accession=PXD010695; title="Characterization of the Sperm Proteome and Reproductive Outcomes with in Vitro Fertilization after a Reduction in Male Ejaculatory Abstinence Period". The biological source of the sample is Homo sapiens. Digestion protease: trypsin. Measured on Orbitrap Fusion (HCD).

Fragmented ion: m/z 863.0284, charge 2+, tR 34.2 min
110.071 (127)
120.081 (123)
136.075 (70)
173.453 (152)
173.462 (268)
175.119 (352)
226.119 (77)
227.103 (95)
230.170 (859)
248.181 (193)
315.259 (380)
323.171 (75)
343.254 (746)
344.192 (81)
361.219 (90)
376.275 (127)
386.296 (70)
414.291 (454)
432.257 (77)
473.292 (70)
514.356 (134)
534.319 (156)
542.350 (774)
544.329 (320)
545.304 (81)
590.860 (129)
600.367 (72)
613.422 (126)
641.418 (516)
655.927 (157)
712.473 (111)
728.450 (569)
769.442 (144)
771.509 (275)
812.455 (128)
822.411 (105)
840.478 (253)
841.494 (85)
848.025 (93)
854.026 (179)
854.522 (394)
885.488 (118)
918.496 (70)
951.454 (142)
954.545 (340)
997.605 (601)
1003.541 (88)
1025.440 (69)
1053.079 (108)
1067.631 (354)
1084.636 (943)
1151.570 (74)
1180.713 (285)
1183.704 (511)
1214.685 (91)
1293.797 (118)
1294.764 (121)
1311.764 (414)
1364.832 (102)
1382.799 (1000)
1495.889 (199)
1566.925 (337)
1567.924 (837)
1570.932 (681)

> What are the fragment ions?
175.119 → y1
227.103 → internal PE
230.170 → intact tag
315.259 → a1
343.254 → b1
344.192 → y3-17
361.219 → y3
386.296 → a2
414.291 → b2
432.257 → y4
514.356 → a3
542.350 → b3
613.422 → a4
641.418 → b4
728.450 → b5
771.509 → y7
854.026 → prec-18^2+
954.545 → b7
997.605 → y9
1067.631 → b8
1084.636 → y10
1180.713 → b9
1183.704 → y11
1293.797 → b10
1311.764 → y12
1364.832 → b11
1382.799 → y13

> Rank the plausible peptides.
1. (+229.16)-LAQVSPELLLASVR | 99%

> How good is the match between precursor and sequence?
Calculated m/z 863.0272 implies an error of +1.4 ppm.

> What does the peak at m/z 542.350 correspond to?
The annotation at m/z 542.350 is b3, which stands for the first 3 residues (LAQ), charge 1+.

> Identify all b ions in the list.
b1, b2, b3, b4, b5, b7, b8, b9, b10 and b11.